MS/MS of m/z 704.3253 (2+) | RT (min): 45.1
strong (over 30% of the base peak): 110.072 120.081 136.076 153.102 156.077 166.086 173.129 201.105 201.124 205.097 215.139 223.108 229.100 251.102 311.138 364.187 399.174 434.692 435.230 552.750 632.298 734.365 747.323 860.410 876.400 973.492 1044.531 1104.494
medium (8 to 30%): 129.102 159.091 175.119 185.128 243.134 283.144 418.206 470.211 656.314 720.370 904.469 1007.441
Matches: {"FGVPMGYGGPHAAF": "90%"}
Modifications: none | Chemical formula: C67H90N16O16S | Precursor mass error: -5.7 ppm | Backbone bonds with an ion: 6 of 13 | Precursor neutral mass: 1406.636 Da | Cleavage: one end was not made by the enzyme | Residues whose order the peaks leave open: F1-G2, G6-Y7, G8-A13
Interpreted peaks:
mz,ion
110.072,immonium H
120.081,immonium F
136.076,immonium Y
166.086,y1
205.097,b2
552.750,y11(2+)
656.314,y7
876.400,y9
1007.441,y10
1104.494,y11

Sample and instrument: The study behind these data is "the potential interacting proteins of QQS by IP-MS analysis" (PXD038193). Sample source (organism): Arabidopsis thaliana. The sample: material: anthers; time: flower stage 12-15; genotype: wild type; extract: anti-FLAG immunoprecipitation. For digestion, trypsin was used. Precursors were fragmented using HCD; instrument: LTQ.